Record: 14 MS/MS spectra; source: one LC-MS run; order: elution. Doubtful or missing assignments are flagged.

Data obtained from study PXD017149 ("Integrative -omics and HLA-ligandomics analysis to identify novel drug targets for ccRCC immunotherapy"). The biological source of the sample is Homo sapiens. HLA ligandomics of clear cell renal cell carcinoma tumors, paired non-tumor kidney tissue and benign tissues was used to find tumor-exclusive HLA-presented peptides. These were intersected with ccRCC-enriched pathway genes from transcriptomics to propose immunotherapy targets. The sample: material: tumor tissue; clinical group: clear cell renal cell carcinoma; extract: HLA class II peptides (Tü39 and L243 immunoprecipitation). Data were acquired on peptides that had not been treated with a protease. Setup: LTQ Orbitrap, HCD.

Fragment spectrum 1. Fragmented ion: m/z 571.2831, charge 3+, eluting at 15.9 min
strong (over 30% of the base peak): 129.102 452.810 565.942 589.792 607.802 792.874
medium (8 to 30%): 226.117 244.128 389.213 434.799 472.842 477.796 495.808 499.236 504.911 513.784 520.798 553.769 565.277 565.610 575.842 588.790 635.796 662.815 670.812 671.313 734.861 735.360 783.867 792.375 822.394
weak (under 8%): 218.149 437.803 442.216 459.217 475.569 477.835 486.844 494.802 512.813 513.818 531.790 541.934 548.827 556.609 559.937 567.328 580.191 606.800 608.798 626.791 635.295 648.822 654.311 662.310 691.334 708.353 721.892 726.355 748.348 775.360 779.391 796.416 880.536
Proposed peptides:
1. KDKALQSM[+15.9949]ASMSSAQI [very low]
2. KDKALQSMASM[+15.9949]SSAQI [very low]
The peaks do not settle the modification site.
Fragment assignments under the best match: b2-H2O 226.117 | b2 244.128 | parent-H2O 3+ 565.277 | parent-NH3 3+ 565.610 | parent-NH3 3+ iso1 565.942 | b13 2+ 691.334 | y14-NH3 2+ 726.355 | y14 2+ 734.861 | y15-NH3 2+ 783.867 | y15 2+ 792.375

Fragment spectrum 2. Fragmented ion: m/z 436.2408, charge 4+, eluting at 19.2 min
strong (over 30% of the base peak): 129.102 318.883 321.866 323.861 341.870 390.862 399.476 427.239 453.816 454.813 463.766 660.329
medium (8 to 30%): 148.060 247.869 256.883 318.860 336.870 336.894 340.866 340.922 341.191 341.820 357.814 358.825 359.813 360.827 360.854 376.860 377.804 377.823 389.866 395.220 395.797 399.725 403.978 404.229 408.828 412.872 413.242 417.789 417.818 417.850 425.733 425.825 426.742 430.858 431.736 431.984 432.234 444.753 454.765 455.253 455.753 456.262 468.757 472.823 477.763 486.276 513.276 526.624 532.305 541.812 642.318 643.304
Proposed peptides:
1. RQIRQGNTKQRIDE [high]
Explained intensity: 25%
Fragment assignments: y1 148.060 | b10 3+ 404.229 | b7 2+ 427.239 | parent-H2O 4+ 431.736 | parent-NH3 4+ 431.984 | parent-NH3 4+ iso1 432.234 | b11 3+ 456.262 | b8-H2O 2+ 468.757 | b8 2+ 477.763 | internal-QRID 513.276 | b13 3+ 532.305 | b9 2+ 541.812 | y5-H2O 642.318 | y5-NH3 643.304 | y5 660.329

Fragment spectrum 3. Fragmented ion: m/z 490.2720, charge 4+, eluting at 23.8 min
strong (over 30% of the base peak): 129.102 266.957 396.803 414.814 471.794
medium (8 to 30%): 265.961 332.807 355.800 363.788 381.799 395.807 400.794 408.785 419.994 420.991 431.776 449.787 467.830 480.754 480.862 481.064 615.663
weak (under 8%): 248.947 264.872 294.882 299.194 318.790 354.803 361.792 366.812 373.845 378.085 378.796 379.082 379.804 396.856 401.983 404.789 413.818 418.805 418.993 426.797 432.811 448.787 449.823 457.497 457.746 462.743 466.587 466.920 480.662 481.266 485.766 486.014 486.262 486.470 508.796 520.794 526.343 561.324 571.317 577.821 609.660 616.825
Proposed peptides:
1. LRQKAEADKNDKSVKDL [high]
Explained intensity: 12%
Fragment assignments: b5 2+ 299.194 | b12 3+ 466.587 | b12 3+ iso1 466.920 | parent-H2O 4+ 485.766 | parent-NH3 4+ 486.014 | parent-NH3 4+ iso1 486.262 | b9 2+ 520.794 | b4 526.343 | y5 561.324 | b15 3+ 571.317 | b10 2+ 577.821 | b16 3+ 609.660 | y16 3+ 615.663 | y11 2+ 616.825

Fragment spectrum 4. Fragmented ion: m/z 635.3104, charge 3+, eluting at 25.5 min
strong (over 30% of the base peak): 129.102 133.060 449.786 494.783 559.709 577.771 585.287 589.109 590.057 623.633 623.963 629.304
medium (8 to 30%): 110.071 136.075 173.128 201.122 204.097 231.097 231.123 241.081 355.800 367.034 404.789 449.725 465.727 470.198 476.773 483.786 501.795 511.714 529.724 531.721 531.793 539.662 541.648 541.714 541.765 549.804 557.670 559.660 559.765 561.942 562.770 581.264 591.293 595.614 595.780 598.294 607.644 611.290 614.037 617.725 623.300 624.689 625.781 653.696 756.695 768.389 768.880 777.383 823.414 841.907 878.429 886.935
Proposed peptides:
1. EEAKRTYEEGLKHEAN [high]
Explained intensity: 22%
Fragment assignments: immonium H 110.071 | y1 133.060 | immonium Y 136.075 | y2 204.097 | a2 231.097 | b2-H2O 241.081 | y4 470.198 | y5-NH3 581.264 | y5 598.294 | parent-H2O 3+ 629.304 | y7 768.389 | b13-H2O 2+ 777.383 | y14 2+ 823.414 | b14-H2O 2+ 841.907 | b7 878.429

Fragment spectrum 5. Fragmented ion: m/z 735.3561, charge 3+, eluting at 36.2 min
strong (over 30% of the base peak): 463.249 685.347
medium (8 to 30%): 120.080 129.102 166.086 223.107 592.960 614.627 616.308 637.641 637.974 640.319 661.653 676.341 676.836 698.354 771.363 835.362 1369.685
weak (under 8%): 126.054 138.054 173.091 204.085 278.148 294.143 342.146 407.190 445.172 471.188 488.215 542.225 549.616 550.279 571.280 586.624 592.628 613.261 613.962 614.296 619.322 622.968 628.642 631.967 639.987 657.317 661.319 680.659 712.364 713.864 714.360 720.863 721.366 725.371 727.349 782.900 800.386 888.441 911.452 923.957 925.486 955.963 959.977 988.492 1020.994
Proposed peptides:
1. VRRGNVAGDSKNDPPM[+15.9949]EAAGF [high]
Explained intensity: 50%
Fragment assignments: b2-NH3 2+ 120.080 | y1 166.086 | y2 223.107 | y3 294.143 | internal-PPM[+15.9949] 342.146 | internal-PM[+15.9949]EA 445.172 | b9 2+ 463.249 | internal-PPM[+15.9949]E 471.188 | internal-PPM[+15.9949]EA 542.225 | internal-PPM[+15.9949]EAA 613.261 | b12-NH3 2+ 619.322 | b13-H2O 2+ 676.341 | b13-NH3 2+ 676.836 | b13 2+ 685.347 | y8-CH4SO 771.363 | y8 835.362 | b9 925.486 | b18 2+ 955.963 | b13 1369.685

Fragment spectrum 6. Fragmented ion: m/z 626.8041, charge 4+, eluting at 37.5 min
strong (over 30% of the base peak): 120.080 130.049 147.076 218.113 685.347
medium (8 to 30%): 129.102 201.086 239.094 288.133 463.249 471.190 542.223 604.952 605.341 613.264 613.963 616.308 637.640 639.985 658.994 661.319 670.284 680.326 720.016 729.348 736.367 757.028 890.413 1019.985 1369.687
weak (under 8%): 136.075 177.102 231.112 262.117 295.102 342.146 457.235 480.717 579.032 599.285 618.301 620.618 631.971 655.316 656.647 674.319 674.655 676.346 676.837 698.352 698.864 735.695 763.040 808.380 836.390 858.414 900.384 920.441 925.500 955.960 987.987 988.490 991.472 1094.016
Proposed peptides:
1. VRRGNVAGDSKNDPPM[+15.9949]EAAGFTAQ [high]
Explained intensity: 65%
Fragment assignments: b2-NH3 2+ 120.080 | y1-NH3 130.049 | y1 147.076 | y2-NH3 201.086 | y2 218.113 | internal-PPM[+15.9949] 342.146 | b13 3+ 457.235 | b9 2+ 463.249 | internal-PPM[+15.9949]E 471.190 | internal-PPM[+15.9949]EA 542.223 | internal-PPM[+15.9949]EAA 613.264 | b17 3+ 613.963 | b18 3+ 637.640 | b19 3+ 661.319 | b13-H2O 2+ 676.346 | b13-NH3 2+ 676.837 | b20 3+ 680.326 | b13 2+ 685.347 | b21 3+ 729.348 | b17 2+ 920.441 | b9 925.500 | b18 2+ 955.960 | b19 2+ 991.472 | b20 2+ 1019.985 | b13 1369.687

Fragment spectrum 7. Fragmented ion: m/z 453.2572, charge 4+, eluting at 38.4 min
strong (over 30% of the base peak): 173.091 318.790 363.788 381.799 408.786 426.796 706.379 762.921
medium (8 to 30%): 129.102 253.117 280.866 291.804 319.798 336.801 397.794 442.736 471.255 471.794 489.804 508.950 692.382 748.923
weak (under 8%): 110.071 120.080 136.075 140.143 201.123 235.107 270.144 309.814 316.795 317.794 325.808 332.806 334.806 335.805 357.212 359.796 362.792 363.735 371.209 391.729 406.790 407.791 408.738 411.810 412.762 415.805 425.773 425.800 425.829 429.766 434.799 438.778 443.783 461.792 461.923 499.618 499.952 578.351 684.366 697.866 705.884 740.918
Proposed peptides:
1. VKRGHYGVQRTELLPG [high]
Explained intensity: 24%
Fragment assignments: immonium H 110.071 | immonium Y 136.075 | y2 173.091 | b6 2+ 371.209 | b12 3+ 471.255 | b13 3+ 508.950 | b5 578.351 | b12-NH3 2+ 697.866 | b12 2+ 706.379 | b13 2+ 762.921

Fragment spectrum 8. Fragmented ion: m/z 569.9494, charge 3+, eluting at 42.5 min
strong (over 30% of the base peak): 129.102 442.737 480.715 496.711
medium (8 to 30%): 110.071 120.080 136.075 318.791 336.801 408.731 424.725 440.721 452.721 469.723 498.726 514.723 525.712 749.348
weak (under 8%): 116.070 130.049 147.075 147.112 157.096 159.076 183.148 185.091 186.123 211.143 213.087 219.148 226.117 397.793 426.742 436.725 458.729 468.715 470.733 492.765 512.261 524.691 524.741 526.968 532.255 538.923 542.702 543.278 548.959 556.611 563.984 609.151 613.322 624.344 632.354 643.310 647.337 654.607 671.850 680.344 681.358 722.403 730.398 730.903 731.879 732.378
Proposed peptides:
1. LPPDAEGPHGQFVSEK [high]
Explained intensity: 16%
Fragment assignments: immonium H 110.071 | immonium F 120.080 | y1-H2O 129.102 | y1 147.112 | a2 183.148 | b2 211.143 | y15 3+ 532.255 | y12 2+ 643.310 | y14 2+ 749.348

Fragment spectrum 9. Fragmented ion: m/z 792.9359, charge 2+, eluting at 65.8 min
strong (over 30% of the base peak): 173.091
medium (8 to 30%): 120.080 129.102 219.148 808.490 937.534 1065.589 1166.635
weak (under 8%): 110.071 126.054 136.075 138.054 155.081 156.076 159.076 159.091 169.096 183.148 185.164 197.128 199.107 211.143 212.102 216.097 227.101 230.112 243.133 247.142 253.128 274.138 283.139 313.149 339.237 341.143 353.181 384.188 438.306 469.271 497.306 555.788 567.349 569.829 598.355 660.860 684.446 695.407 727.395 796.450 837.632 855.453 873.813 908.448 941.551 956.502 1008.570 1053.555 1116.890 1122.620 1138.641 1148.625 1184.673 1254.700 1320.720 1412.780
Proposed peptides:
1. FVPIKVEQIEAGTPG [high]
Explained intensity: 65%
Fragment assignments: immonium F 120.080 | y2-H2O 155.081 | internal-GT 159.076 | y2 173.091 | internal-PI-CO 183.148 | internal-VP 197.128 | internal-TP 199.107 | internal-PI 211.143 | internal-AGT-H2O 212.102 | a2 219.148 | internal-AGT 230.112 | internal-IE 243.133 | b2 247.142 | y3 274.138 | y4-H2O 313.149 | internal-PIK 339.237 | y5-H2O 384.188 | internal-VPIK 438.306 | y11-H2O 2+ 555.788 | internal-PIKVE 567.349 | y13-H2O 2+ 660.860 | b6 684.446 | internal-PIKVEQ 695.407 | b7-NH3 796.450 | b8 941.551 | b10-NH3 1166.635 | b11 1254.700 | y13-H2O 1320.720 | b13 1412.780

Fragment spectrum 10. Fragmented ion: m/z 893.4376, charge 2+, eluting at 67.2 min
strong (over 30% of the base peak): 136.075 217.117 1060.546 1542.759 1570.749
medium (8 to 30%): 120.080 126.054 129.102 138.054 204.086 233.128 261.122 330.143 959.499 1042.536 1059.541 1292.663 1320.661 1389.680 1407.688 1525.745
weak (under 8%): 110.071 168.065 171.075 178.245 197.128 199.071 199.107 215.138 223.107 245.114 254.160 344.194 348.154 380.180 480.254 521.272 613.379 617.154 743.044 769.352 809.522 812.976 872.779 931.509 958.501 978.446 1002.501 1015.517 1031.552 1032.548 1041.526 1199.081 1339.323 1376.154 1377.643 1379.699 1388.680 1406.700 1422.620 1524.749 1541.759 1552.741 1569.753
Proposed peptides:
1. RPVFLSEETPYSYPT [high]
Explained intensity: 37%
Fragment assignments: immonium F 120.080 | immonium Y 136.075 | y2-H2O 199.107 | y2 217.117 | b2 254.160 | internal-PYS-H2O 330.143 | internal-PVF 344.194 | internal-PYS 348.154 | y3 380.180 | b9-H2O 2+ 521.272 | b5 613.379 | b8 958.501 | a9 1031.552 | b9-H2O 1041.526 | b9 1059.541 | b12-H2O 1388.680 | b12 1406.700 | a13 1541.759 | b13 1569.753

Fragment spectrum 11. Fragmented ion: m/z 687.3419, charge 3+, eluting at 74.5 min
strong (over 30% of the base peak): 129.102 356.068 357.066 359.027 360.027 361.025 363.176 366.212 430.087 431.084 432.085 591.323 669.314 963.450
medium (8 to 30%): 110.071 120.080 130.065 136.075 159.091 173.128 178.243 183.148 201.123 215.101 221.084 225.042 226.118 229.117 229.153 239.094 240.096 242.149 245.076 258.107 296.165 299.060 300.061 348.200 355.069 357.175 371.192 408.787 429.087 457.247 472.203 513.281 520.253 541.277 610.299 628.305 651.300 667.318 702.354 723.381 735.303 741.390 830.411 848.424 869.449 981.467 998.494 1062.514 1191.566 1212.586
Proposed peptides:
1. WSGPLSLQEVDEQPQHPL [very high]
Explained intensity: 42%
Fragment assignments: immonium H 110.071 | immonium W 159.091 | y2 229.153 | y5 2+ 296.165 | y3-H2O 348.200 | internal-QEV 357.175 | internal-PQH 363.176 | y3 366.212 | internal-LQE 371.192 | internal-QEVD 472.203 | a5 513.281 | b5 541.277 | y5 591.323 | b6-H2O 610.299 | b6 628.305 | y11-H2O 2+ 651.300 | y6-NH3 702.354 | b7-H2O 723.381 | b7 741.390 | y7-H2O 830.411 | y7 848.424 | b8 869.449 | y8 963.450 | b9-NH3 981.467 | b9 998.494 | y9 1062.514 | y10 1191.566 | b11 1212.586

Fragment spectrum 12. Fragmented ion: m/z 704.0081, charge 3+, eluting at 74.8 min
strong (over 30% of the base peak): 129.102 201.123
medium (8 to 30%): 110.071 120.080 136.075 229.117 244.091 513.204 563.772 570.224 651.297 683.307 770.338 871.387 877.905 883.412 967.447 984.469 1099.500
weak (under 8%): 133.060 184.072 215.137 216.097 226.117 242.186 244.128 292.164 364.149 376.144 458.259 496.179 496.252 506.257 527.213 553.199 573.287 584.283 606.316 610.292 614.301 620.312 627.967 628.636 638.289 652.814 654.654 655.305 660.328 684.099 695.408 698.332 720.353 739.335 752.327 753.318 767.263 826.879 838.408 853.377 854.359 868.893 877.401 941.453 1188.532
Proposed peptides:
1. DLKTDFYKDLTSLGHNEN [very high]
Explained intensity: 66%
Fragment assignments: immonium H 110.071 | immonium F 120.080 | y1 133.060 | immonium Y 136.075 | a2 201.123 | internal-LT 215.137 | b2 229.117 | internal-LK 242.186 | y2-H2O 244.091 | internal-KD 244.128 | internal-YK 292.164 | internal-TDF 364.149 | y3 376.144 | b4 458.259 | y4-NH3 496.179 | b8 2+ 506.257 | y4 513.204 | internal-TDFY 527.213 | y5-NH3 553.199 | b9 2+ 563.772 | y5 570.224 | b5 573.287 | y11 2+ 614.301 | b10 2+ 620.312 | y16 3+ 627.967 | y6 683.307 | parent-NH3 3+ 698.332 | b6 720.353 | y7-H2O 752.327 | y7-NH3 753.318 | y7 770.338 | y14 2+ 826.879 | y8-H2O 853.377 | y8-NH3 854.359 | y15-NH3 2+ 868.893 | y8 871.387 | y15 2+ 877.401 | y15 2+ iso1 877.905 | b7 883.412 | y16 2+ 941.453 | y9-NH3 967.447 | y9 984.469 | y10 1099.500

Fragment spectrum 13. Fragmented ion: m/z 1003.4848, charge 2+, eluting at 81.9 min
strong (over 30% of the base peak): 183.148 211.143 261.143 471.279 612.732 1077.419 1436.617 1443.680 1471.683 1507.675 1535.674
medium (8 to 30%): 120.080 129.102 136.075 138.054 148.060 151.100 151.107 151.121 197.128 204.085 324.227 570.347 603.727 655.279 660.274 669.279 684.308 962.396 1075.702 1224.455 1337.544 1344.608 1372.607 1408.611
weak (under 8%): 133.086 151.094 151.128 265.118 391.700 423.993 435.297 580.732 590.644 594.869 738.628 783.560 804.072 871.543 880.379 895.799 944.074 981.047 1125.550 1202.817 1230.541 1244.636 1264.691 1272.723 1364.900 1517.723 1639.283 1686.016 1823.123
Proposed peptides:
1. SGGYYRYDDM[+15.9949]LVVPIIE [very high]
Explained intensity: 68%
Fragment assignments: immonium Y 136.075 | y1 148.060 | internal-PI-CO 183.148 | internal-VP 197.128 | internal-PI 211.143 | y2 261.143 | internal-PII 324.227 | y4 471.279 | y5 570.347 | b10-H2O 2+ 603.727 | b10 2+ 612.732 | b11-H2O 2+ 660.274 | b11 2+ 669.279 | b6 684.308 | b8 962.396 | b9 1077.419 | b10 1224.455 | b11 1337.544 | b12-CH4SO 1372.607 | a12 1408.611 | b12 1436.617 | b13-CH4SO 1471.683 | a13 1507.675 | b13 1535.674

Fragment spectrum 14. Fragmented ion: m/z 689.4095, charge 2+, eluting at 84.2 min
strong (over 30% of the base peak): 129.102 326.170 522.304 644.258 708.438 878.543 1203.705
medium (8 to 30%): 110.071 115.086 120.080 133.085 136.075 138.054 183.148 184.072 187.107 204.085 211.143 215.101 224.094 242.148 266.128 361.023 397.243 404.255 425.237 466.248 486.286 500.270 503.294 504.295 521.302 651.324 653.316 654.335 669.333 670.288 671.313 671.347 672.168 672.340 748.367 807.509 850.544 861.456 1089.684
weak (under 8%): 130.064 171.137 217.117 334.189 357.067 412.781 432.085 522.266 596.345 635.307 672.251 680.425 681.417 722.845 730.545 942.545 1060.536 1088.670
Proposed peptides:
1. RLPIIDVAPLDVG [high]
Explained intensity: 31%
Fragment assignments: internal-PLD 326.170 | b7 2+ 404.255 | internal-PLDV 425.237 | y5 500.270 | b6 708.438 | b7 807.509 | a8 850.544 | b8 878.543 | b10 1088.670 | b11 1203.705